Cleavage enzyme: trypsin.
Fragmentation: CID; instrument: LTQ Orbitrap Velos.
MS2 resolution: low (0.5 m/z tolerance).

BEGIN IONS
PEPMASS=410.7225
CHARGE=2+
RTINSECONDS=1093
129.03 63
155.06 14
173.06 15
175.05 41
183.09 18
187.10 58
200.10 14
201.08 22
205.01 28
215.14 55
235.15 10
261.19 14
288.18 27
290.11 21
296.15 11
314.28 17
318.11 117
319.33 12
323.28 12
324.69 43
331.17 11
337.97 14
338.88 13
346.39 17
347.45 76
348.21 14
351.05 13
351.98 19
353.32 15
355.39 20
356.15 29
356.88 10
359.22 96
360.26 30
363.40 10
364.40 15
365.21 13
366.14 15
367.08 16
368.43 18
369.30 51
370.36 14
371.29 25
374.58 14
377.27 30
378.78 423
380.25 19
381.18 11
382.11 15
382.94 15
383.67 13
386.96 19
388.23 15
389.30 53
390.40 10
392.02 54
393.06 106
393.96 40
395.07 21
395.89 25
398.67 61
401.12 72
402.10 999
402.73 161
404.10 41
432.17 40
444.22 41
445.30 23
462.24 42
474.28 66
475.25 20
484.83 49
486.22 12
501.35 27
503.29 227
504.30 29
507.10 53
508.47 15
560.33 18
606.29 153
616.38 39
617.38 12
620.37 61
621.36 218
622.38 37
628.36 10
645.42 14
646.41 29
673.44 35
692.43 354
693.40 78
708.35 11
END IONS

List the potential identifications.
M(ox)GINTLR
Reliability: 98%

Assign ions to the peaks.
* 175.05 = y(1)+
* 187.10 = b(2)-H2O+
* 205.01 = b(2)+
* 288.18 = y(2)+
* 290.11 = a(3)+
* 318.11 = b(3)+
* 371.29 = y(3)-H2O+
* 389.30 = y(3)+
* 390.40 = y(3)+ iso1
* 402.10 = p-H2O++
* 432.17 = b(4)+
* 503.29 = y(4)+
* 504.30 = y(4)+ iso1
* 616.38 = y(5)+
* 617.38 = y(5)+ iso1
* 646.41 = b(6)+
* 673.44 = y(6)+